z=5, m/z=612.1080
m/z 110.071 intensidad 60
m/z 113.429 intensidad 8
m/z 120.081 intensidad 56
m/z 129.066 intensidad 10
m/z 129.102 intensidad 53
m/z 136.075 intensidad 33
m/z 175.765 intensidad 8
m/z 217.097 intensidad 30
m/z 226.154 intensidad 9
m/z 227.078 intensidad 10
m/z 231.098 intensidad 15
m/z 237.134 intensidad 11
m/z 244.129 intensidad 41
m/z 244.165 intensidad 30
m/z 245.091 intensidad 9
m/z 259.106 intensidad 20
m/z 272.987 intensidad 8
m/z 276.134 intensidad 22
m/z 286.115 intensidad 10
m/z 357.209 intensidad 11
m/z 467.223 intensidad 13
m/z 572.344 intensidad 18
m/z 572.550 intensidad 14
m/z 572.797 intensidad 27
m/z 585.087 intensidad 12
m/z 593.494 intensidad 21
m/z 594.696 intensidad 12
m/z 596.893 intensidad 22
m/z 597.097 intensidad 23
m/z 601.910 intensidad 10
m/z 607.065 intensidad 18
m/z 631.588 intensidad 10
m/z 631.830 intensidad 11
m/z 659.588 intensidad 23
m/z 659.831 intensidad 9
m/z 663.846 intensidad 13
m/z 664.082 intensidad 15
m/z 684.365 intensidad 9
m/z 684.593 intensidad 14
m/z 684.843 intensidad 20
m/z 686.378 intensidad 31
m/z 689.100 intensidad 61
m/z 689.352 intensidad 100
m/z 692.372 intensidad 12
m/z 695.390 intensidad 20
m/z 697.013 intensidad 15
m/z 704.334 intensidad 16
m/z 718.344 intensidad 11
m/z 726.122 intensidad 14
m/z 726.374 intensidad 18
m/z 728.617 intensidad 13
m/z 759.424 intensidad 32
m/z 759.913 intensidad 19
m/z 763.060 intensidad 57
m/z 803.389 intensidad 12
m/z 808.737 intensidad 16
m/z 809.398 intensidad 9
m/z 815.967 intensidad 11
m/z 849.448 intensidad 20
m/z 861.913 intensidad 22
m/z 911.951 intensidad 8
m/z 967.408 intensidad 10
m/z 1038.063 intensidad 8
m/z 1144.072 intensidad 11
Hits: {"[Acetyl]-NFTEVHPDYGSHIQALLDKYNAEKPK": "90%"}
PTMs: acetylation on the N-terminus | Calculated monoisotopic mass: 3055.5039 Da | Protein: Catalase (CAT, P04040) | Order not fixed by the main ion series: N1-V5, P7-D8, Y9-H12, A15-K19, A22-K24, P25-K26
Peak annotations:
mz,ion
110.071,H immonium
763.060,y20+++
120.081,F immonium
129.102,y1-H2O+
136.075,Y immonium
759.424,y13++
686.378,y6+
244.165,y2+
276.134,a2+
695.390,y12++
849.448,y7+
572.344,y5+
808.737,y21+++
467.223,TEVH internal
692.372,y18+++
1144.072,y20++
815.967,y14++
129.066,a1+
286.115,b2-H2O+
226.154,y2-H2O+
1038.063,y18++

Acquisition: The sample was obtained from Homo sapiens. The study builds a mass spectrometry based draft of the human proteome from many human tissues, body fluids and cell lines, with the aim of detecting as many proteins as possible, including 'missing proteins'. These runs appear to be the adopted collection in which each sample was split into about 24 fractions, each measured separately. Protein cleavage by trypsin. Precursors were fragmented using HCD.